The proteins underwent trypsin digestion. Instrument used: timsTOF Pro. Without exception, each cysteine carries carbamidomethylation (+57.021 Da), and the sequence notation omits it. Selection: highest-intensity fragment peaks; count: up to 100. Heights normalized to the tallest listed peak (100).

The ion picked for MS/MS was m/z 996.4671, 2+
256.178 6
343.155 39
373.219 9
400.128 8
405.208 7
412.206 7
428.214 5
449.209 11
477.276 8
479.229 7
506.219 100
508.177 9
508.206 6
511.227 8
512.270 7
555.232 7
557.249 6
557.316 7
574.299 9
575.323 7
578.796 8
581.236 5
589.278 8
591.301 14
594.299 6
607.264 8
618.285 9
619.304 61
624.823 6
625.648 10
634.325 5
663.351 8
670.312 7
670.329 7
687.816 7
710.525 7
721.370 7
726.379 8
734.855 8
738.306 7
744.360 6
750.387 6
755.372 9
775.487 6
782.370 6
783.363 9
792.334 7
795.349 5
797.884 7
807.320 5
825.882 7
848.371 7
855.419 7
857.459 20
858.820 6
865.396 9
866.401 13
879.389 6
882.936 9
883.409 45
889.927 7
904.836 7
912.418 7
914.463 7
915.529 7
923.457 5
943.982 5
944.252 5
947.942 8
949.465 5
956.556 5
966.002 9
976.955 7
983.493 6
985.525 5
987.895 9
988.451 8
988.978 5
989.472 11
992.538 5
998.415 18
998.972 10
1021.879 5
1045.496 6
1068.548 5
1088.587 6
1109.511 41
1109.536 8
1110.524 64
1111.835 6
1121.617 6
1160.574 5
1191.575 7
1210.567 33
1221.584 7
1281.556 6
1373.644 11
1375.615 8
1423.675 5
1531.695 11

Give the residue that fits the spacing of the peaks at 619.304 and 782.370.
A difference of 163.066 is observed; it matches tyrosine (Y), residue mass 163.063.

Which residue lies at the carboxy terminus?
The residue is lysine (K).

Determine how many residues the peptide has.
Residue count: 17.

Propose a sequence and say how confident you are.
DVQYIYTPFDSSLCGVK
Estimated confidence: almost certain, 99%
Not ruled out: -

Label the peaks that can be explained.
343.155 b3
405.208 internal QYI
506.219 b4
619.304 b5
663.351 y6
734.855 y13-H2O²⁺
750.387 y7
782.370 b6
848.371 y8-NH3
855.419 a7
865.396 y8
866.401 b7-NH3
883.409 b7
1109.536 y10
1110.524 b9-NH3
1210.567 y11
1373.644 y12